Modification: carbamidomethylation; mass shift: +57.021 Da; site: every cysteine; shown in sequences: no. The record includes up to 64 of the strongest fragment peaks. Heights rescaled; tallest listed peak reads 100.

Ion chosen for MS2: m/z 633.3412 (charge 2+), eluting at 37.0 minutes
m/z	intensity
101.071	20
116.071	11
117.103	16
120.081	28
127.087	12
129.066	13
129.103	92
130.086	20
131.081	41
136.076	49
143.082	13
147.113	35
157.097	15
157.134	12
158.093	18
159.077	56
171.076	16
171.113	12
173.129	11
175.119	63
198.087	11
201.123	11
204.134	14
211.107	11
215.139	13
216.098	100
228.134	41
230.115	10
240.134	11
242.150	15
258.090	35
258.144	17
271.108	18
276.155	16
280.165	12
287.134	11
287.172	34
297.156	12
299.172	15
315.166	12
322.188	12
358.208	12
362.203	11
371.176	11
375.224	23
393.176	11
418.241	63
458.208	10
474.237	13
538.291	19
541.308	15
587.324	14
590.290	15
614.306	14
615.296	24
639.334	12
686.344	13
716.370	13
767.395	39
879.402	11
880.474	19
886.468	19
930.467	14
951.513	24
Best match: SAGVALGATYVEK 0.99
Chemical formula: C56H92N14O19
Calculated mass: 1264.6663 Da
Mass error: +1.2 ppm
Species: Phaeodactylum tricornutum
Ions assigned:
  147.113 y1
  276.155 y2
  375.224 y3
  538.291 y4
  639.334 y5
  767.395 y7
  880.474 y8
  951.513 y9
  159.077 b2
  216.098 b3
  315.166 b4
  129.103 y1-18
  130.086 y1-17
  258.144 y2-18
  198.087 b3-18
  297.156 b4-18
  131.081 a2
  287.172 a4
  228.134 int AGV
  230.115 int GAT
  242.150 int ALG
  299.172 int AGVA
  393.176 int GATY
  136.076 Imm-Y

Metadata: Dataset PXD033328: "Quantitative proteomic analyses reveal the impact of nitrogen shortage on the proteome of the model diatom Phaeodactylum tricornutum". Origin (species): Phaeodactylum tricornutum. Sample conditions: strain: Pt1 CCMP2561; material: cells; time: 7 days. Digestion: trypsin. Acquisition details: instrument Q Exactive HF, fragmentation HCD.